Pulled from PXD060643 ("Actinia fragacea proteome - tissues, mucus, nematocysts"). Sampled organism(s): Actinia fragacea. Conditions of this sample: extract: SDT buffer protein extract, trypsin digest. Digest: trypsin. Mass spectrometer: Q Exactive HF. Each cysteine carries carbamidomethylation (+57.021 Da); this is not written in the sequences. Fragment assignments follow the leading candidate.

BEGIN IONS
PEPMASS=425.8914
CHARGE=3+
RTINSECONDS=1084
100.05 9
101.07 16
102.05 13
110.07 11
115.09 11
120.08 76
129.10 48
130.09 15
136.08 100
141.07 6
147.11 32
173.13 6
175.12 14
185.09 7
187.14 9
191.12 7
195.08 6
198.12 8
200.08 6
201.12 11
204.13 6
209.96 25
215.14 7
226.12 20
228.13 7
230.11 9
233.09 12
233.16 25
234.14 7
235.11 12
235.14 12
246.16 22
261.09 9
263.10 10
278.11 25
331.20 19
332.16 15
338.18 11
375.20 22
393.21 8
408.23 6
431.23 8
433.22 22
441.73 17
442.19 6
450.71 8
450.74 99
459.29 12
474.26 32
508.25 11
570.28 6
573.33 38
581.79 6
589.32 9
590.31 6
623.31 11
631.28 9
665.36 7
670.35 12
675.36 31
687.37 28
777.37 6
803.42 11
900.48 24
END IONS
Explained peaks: 147.11 y1 | 234.14 y2 | 331.20 y3 | 459.29 y4 | 675.36 y6 | 803.42 y7 | 900.48 y8 | 450.74 y8++ | 508.25 y9++ | 581.79 y10++ | 129.10 y1-H2O | 130.09 y1-NH3 | 393.21 y7-H2O++ | 441.73 y8-H2O++ | 233.16 a2 | 442.19 int DPQT | 570.28 int PQTDK | 101.07 imm Q | 120.08 imm F
Peptide call: IFDPQTDKPSK
Assignment confidence: 0.99
Theoretical neutral mass: 1274.6507 Da
Mass error: +1.3 ppm
Intensity explained: 42%
Bonds covered: 9 of 10
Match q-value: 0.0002
From protein: Actin-related protein 2/3 complex subunit 3 (LOC116307479, A0A6P8J1X6)
Protein positions: 147-157